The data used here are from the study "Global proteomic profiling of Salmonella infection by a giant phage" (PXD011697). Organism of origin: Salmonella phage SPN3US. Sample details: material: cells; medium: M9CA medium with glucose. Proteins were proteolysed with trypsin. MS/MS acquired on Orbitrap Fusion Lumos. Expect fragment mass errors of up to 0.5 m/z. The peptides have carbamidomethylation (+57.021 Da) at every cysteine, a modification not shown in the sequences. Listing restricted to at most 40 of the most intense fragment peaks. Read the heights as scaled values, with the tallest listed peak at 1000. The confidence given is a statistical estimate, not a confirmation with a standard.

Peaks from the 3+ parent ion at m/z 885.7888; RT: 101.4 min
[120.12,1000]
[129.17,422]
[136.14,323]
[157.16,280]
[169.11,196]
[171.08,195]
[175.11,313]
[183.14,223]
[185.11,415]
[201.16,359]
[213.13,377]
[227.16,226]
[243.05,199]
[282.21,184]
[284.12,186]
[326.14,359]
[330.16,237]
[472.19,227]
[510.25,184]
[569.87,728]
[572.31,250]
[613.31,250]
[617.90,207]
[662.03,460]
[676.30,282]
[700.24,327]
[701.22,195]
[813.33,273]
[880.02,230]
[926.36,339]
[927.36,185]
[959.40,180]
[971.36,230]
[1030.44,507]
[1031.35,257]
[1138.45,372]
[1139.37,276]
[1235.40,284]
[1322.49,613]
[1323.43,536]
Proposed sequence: KAFSLEPDAAFGVPSPDLIQYFSR
Probability: 0.99
Elemental formula: C124H183N29O36
Calculated mass: 2654.3381 Da
Measured neutral mass: 2654.345 Da
Ion assignments: 120.12 = immonium F, 569.87 = y9^2+, 1322.49 = y11, 1323.43 = y11 isotope, 1030.44 = b10, 662.03 = y11^2+, 1138.45 = y9, 926.36 = y7, 700.24 = y5, 136.14 = immonium Y, 175.11 = y1, 676.30 = b6, 157.16 = y1-18, 1139.37 = y9 isotope, 813.33 = y6, 1031.35 = b10 isotope, 572.31 = y4, 613.31 = y10^2+, 330.16 = b3-17, 880.02 = parent-18^3+, 183.14 = b2-17, 617.90 = b12^2+, 701.22 = y5 isotope, 927.36 = y7 isotope, 959.40 = b9